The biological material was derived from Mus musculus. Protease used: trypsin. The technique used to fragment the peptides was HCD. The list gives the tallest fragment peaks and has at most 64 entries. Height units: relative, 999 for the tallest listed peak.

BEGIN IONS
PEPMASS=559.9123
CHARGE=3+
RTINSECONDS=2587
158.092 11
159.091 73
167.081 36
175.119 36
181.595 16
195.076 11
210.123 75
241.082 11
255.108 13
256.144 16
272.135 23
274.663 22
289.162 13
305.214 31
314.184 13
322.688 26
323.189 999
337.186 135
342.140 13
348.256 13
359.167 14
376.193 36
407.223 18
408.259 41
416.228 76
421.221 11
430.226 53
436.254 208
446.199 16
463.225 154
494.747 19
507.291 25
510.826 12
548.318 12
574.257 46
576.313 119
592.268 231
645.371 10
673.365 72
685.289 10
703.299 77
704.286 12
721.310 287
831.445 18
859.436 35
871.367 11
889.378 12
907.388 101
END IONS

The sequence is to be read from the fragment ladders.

A precursor at m/z 559.9123 with charge 3+ means a neutral mass of 1676.715 Da.

The y series goes from the C-terminus, and its starting value is water plus a proton (19.018):
y1 175.119: +156.101 = R
y2 289.162: +114.043 = N
y3 376.193: +87.031 = S
y4 463.225: +87.032 = S
y5 592.268: +129.043 = E
y6 721.310: +129.042 = E
y7 907.388: +186.078 = W
Spacing between the final y ion and MH+: 770.33 = a gap, not read here

The b ladder begins at 1.007 (a proton) and is read from the N-terminus:
b1 436.254: +435.247 = M with the terminal +304.21
b2 507.291: +71.037 = A

From b 507.291, y 907.388 and the neutral mass: 264.05 = a gap, not read here

These singly charged ions give only part of the sequence: [TMTpro]-MA{264.05}WEESSNR.

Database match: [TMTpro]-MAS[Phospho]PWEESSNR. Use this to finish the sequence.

S[Phospho]P accounts for the 264.05 gap (calc. 264.051).
Whole peptide: calculated 1676.719 Da, measured 1676.715.

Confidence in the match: 99%
Peak labels: y1-NH3+ 158.092; W immonium 159.091; y1+ 175.119; y2-NH3+ 272.135; y2+ 289.162; cleaved tag 305.214; y3-NH3+ 359.167; y3+ 376.193; a1+ 408.259; b1+ 436.254; y4-NH3+ 446.199; y4+ 463.225; b2+ 507.291; y5-H2O+ 574.257; b3-H3PO4+ 576.313; y5+ 592.268; b4-H3PO4+ 673.365; y6-H2O+ 703.299; y6-NH3+ 704.286; y6+ 721.310; y7-H2O+ 889.378; y7+ 907.388